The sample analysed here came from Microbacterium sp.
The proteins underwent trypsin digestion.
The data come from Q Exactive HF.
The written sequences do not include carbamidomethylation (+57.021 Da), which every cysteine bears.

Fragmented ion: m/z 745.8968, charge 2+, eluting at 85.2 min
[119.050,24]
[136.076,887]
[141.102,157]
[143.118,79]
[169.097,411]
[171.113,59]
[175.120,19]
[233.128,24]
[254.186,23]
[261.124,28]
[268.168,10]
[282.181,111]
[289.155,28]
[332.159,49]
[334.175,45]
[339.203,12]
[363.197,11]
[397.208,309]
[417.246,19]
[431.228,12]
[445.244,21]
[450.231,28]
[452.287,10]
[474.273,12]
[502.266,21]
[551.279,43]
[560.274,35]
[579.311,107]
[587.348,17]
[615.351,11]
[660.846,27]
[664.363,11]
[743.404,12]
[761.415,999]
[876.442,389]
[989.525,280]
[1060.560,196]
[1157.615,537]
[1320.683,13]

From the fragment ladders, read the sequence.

Precursor record: m/z 745.8968 | charge 2+ | neutral mass 1489.779 Da.

y-ion ladder, read starting at the C-terminus, from H2O plus a proton (19.018):
y1 175.120: +156.102 = R
y3 363.197: +188.077 = a mass that would fit G + M, or S + T
y4 450.231: +87.034 = S
y5 551.279: +101.048 = T
y6 664.363: +113.084 = L/I
y7 761.415: +97.052 = P
y8 876.442: +115.027 = D
y9 989.525: +113.083 = L/I
y10 1060.560: +71.035 = A
y11 1157.615: +97.055 = P
y12 1320.683: +163.068 = Y
From the end of the y ladder to the whole peptide (MH+): 170.10 = a mass that would fit A + V, or G + L/I

Stepping through the b ions from the N-terminus, beginning from a proton (1.007):
b2 171.113: +170.106 = a mass that would fit A + V, or G + L/I
b3 334.175: +163.062 = Y
b4 431.228: +97.053 = P
b5 502.266: +71.038 = A
b6 615.351: +113.085 = L/I

So far the sequence reads [170.106]YPALDPLTS[188.077]R, with masses in place of the unread parts. Any L could be I.

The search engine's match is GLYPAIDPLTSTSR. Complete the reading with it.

- GL: calculated 170.106, observed 170.106
- TS: calculated 188.080, observed 188.077
The peptide's calculated mass is 1489.778 Da.

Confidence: 99%
Peak identities: 175.120 [y1 +R], 363.197 [y3 +TS], 450.231 [y4 +S], 551.279 [y5 +T], 664.363 [y6 +L], 761.415 [y7 +P], 876.442 [y8 +D], 989.525 [y9 +I], 1060.560 [y10 +A], 1157.615 [y11 +P], 579.311 [y11²⁺], 1320.683 [y12 +Y], 660.846 [y12²⁺], 171.113 [b2 +GL], 334.175 [b3 +Y], 431.228 [b4 +P], 502.266 [b5 +A], 615.351 [b6 +I], 743.404 [y7-H2O], 143.118 [a2], 474.273 [a5], 141.102 [internal-PA-CO], 169.097 [internal-PA], 233.128 [internal-YP-CO], 261.124 [internal-YP], 282.181 [internal-PAI], 332.159 [internal-YPA], 397.208 [internal-PAID], 445.244 [internal-LYPA], 136.076 [imm. Y]